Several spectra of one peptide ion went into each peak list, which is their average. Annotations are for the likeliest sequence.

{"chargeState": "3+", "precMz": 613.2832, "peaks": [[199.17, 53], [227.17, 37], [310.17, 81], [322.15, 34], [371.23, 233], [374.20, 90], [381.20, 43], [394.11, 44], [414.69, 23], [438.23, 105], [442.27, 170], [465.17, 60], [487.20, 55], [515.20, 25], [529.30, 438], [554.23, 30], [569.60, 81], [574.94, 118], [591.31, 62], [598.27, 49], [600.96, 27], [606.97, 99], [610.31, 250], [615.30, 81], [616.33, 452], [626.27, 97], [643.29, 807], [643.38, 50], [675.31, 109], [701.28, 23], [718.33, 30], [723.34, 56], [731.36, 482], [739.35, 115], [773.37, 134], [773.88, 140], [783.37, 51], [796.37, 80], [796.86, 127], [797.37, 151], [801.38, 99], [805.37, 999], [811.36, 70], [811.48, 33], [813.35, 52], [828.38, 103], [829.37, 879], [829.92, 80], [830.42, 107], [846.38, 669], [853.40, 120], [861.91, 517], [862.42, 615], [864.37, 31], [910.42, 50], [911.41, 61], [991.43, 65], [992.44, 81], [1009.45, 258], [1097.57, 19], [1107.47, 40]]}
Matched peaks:
* 371.23 = y3+ +PVR
* 442.27 = y4+ +A
* 529.30 = y5+ +S
* 616.33 = y6+ +S
* 731.36 = y7+ +D
* 846.38 = y8+ +D
* 1009.45 = y9+ +Y
* 598.27 = y10++ +W
* 487.20 = b4+
* 643.29 = b6+ +GV
* 322.15 = b6++
* 829.37 = b7+ +W
* 992.44 = b8+ +Y
* 1107.47 = b9+ +D
* 554.23 = b9++
* 828.38 = y8-H2O+
* 414.69 = y8-H2O++
* 991.43 = y9-H2O+
* 626.27 = b6-NH3+
* 811.36 = b7-H2O+
* 615.30 = a6+
* 801.38 = a7+
* 394.11 = YDD internal
* 465.17 = WYD internal
Possible sequences: {"KQDN(deam)GVWYDDSSAPVR": 0.90, "KQ(deam)DNGVWYDDSSAPVR": 0.05}
PTMs: deamidation on N4 | Calculated mass: 1836.8279 Da | Backbone bonds with an ion: 9 of 15 | Protein: Phosphoenolpyruvate carboxykinase (ATP) (Q9SLZ0) | Organism: Zea mays | Order not shown by the fragments: K1-N4, G5-V6, P14-R16

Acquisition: The sample was sourced from Zea mays. Spectra were acquired by CID fragmentation.